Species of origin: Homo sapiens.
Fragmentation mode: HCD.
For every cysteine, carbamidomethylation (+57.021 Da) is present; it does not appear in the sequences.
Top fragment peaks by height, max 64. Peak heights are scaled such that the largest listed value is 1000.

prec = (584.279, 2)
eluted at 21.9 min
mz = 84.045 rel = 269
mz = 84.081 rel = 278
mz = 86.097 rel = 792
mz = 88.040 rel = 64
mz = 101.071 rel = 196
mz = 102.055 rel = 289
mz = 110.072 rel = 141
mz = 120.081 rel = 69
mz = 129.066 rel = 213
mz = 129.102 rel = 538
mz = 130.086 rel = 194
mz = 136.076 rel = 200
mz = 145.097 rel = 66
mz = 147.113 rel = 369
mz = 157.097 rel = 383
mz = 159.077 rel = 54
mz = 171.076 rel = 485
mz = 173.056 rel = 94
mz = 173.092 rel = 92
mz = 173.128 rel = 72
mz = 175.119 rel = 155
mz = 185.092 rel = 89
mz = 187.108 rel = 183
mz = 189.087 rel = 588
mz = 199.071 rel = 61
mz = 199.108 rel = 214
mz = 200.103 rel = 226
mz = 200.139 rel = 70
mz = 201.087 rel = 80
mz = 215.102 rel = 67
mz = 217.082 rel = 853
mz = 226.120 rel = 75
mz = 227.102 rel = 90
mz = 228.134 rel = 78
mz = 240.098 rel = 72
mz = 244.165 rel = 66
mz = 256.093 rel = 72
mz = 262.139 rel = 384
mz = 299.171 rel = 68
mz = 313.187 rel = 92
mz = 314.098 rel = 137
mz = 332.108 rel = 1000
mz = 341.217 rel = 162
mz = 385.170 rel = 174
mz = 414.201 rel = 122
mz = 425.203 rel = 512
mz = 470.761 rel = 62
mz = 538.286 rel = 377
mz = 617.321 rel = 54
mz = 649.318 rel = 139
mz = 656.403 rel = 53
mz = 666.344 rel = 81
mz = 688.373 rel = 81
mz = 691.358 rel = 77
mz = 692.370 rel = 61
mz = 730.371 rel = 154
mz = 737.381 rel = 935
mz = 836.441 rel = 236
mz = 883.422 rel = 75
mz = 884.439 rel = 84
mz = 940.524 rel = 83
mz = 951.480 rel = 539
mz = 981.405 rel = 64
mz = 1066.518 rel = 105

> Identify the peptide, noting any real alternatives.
{"TDDVAQIYDK": "99%"}

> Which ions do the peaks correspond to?
84.045: imm(Q-NH3)
84.081: imm(K-NH3)
86.097: imm(L/I)
88.040: imm(D)
101.071: imm(Q)
129.102: y1-H2O
130.086: y1-NH3
136.076: imm(Y)
147.113: y1
187.108: internal DV-CO
189.087: a2
199.071: b2-H2O
200.103: internal AQ
215.102: internal DV
217.082: b2
262.139: y2
299.171: internal VAQ
313.187: internal AQI
314.098: b3-H2O
332.108: b3
425.203: y3
538.286: y4
649.318: y5-NH3
666.344: y5
737.381: y6
951.480: y8